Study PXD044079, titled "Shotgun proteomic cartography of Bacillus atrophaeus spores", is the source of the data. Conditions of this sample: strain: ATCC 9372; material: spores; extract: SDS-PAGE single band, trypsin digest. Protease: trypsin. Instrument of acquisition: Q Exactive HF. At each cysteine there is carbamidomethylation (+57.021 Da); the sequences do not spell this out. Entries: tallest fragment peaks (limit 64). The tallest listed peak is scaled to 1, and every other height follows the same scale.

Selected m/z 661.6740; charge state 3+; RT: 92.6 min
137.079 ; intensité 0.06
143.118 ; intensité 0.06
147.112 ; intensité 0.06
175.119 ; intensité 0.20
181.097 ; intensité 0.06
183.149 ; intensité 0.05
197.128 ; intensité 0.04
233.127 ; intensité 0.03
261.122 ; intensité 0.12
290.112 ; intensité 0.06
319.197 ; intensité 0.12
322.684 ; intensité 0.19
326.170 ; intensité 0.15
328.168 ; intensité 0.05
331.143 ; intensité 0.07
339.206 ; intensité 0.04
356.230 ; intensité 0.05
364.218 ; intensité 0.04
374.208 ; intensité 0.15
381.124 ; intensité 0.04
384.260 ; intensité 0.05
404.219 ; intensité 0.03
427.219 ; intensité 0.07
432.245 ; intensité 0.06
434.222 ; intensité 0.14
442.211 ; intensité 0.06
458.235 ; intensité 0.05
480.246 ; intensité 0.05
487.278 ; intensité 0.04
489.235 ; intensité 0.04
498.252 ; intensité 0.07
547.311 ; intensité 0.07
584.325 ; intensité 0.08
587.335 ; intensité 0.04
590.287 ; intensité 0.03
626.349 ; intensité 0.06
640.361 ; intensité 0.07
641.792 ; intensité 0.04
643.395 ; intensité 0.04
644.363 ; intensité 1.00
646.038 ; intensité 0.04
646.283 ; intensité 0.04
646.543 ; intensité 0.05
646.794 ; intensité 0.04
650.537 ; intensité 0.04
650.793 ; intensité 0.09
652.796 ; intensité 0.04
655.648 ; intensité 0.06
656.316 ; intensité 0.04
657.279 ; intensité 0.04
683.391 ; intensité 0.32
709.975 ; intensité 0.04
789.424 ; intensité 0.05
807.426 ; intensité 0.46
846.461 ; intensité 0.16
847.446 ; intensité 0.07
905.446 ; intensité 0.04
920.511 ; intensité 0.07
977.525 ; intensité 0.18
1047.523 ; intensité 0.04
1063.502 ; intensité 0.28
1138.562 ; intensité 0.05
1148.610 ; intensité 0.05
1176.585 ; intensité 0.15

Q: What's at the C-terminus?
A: K, lysine.

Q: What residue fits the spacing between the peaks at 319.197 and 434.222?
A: The difference is 115.025, which corresponds to aspartate (D), residue mass 115.027.

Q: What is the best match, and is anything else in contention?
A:
* KLNPMVYCGLYPIDTAK: 99%

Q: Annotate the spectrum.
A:
m/z 147.112: y1
m/z 319.197: y3
m/z 434.222: y4
m/z 547.311: y5
m/z 644.363: y6
m/z 322.684: y6++
m/z 807.426: y7
m/z 404.219: y7++
m/z 920.511: y8
m/z 977.525: y9
m/z 356.230: b3
m/z 584.325: b5
m/z 683.391: b6
m/z 846.461: b7
m/z 1063.502: b9
m/z 1176.585: b10
m/z 626.349: y6-H2O
m/z 789.424: y7-H2O
m/z 339.206: b3-NH3
m/z 233.127: int(YP-CO)
m/z 261.122: int(YP)
m/z 326.170: int(PID)
m/z 328.168: int(PMV)
m/z 331.143: int(CGL)
m/z 374.208: int(LYP)
m/z 381.124: int(YCG)
m/z 427.219: int(PIDT)
m/z 442.211: int(NPMV)
m/z 489.235: int(YPID)

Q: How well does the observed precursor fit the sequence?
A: The deviation from the calculated m/z of 661.6741 is -0.2 ppm.

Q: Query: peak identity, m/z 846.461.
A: The ion at m/z 846.461 is b7, corresponding to the first 7 residues (KLNPMVY), charge 1+.

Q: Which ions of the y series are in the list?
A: y1, y3, y4, y5, y6, y7, y8 and y9.